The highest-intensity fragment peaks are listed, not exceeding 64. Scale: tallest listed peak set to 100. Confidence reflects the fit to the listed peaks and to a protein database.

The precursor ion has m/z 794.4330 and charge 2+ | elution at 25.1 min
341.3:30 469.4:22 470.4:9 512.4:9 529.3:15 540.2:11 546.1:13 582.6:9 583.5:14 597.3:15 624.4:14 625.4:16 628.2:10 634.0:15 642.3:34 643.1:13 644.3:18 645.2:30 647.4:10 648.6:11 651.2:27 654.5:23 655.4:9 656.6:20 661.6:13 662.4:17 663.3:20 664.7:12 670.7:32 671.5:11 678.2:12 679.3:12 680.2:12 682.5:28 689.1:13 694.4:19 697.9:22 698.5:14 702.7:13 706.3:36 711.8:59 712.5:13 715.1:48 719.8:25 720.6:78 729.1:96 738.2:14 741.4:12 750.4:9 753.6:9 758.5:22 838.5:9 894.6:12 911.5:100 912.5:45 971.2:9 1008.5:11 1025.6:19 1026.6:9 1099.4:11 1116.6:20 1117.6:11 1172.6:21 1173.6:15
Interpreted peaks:
- 341.3: b3
- 469.4: b4
- 470.4: b4 isotope
- 624.4: y12²⁺
- 654.5: a7
- 682.5: b7
- 729.1: b14²⁺
- 911.5: b9
- 912.5: b9 isotope
- 1008.5: b10-NH3
- 1025.6: b10
- 1026.6: b10 isotope
- 1172.6: b11
- 1173.6: b11 isotope
Sequence: RIAKGGVNDNFQGVL (confident, 99%)
Modified residues: none | Molecular formula: C69H114N22O21 | Intensity explained: 33% | Cleavages seen: 7 of 14 | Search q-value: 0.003 | Organism: Homo sapiens | Neutral mass: 1586.851 Da

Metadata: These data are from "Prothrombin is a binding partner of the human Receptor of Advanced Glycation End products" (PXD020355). Taxonomy: Homo sapiens. Experimental condition: material: plasma; extract: pull-down eluate, SDS-PAGE gel band, trypsin and chymotrypsin in-gel digest; fraction: gel spot 35. Proteins were subjected to digestion with chymotrypsin. The instrument was LTQ Orbitrap, and the fragmentation method was CID. Fragment m/z values are accurate only to about 0.5.